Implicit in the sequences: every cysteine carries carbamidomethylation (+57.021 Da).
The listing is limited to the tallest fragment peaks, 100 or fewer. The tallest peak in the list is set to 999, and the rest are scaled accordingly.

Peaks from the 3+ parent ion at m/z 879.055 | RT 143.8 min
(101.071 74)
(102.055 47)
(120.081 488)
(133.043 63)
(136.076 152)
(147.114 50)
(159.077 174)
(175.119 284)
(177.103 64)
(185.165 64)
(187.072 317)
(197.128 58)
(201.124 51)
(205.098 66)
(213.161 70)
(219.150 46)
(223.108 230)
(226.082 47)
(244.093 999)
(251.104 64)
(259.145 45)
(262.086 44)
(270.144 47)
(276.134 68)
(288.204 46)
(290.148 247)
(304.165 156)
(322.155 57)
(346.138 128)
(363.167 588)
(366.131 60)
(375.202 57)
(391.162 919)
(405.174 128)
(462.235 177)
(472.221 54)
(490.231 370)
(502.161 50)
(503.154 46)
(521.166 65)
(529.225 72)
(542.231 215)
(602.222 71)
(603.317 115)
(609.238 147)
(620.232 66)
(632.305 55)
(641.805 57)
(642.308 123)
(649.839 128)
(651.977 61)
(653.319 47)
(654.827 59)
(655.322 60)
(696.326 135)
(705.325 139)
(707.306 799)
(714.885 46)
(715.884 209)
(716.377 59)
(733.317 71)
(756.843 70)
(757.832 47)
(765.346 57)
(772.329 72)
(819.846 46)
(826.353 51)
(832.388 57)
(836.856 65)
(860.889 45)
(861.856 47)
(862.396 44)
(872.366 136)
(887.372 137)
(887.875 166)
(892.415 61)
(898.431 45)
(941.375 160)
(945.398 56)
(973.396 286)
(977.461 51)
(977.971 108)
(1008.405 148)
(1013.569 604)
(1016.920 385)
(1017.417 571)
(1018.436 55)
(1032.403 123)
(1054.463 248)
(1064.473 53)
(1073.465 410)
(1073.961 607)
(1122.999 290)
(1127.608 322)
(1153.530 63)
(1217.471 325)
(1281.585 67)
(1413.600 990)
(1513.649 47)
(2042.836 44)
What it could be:
* DAGFVLSGDTCVPVGQCGCLHDDR 0.99
Theoretical neutral mass: 2634.1261 Da | Share of listed intensity explained: 70% | From protein: IgGFc-binding protein (FCGBP, Q9Y6R7) | Species: Homo sapiens | Measured neutral mass: 2634.143 Da | Stretches of unproven order: D1-A2, G8-D9, P13-V14, G15-Q16, G18-C19
Peak identities: [(175.12, "y1"), (290.15, "y2"), (405.17, "y3"), (542.23, "y4"), (655.32, "y5"), (872.37, "y7"), (1032.40, "y8"), (1217.47, "y10"), (609.24, "y10^2"), (1413.60, "y12"), (707.31, "y12^2"), (756.84, "y13^2"), (836.86, "y14^2"), (887.37, "y15^2"), (973.40, "y17^2"), (1016.92, "y18^2"), (1073.47, "y19^2"), (1123.00, "y20^2"), (187.07, "b2"), (244.09, "b3"), (391.16, "b4"), (490.23, "b5"), (603.32, "b6"), (862.40, "b9"), (1008.41, "y18-17^2"), (226.08, "b3-18"), (472.22, "b5-18"), (159.08, "a2"), (363.17, "a4"), (462.24, "a5"), (177.10, "internal GF-28"), (185.17, "internal VL-28"), (197.13, "internal VP"), (201.12, "internal LS"), (205.10, "internal GF"), (213.16, "internal VL"), (262.09, "internal TC"), (276.13, "internal AGF"), (304.17, "internal GFV"), (375.20, "internal AGFV"), (101.07, "immonium Q"), (120.08, "immonium F"), (133.04, "immonium C(cam)"), (887.88, "y15^2 M+1"), (1017.42, "y18^2 M+1"), (1073.96, "y19^2 M+1")]

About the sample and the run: Species sampled: Homo sapiens. Sample details: material: colorectal tissue, microdissected cells (FFPE); clinical group: adenoma. Spectra were acquired by HCD fragmentation.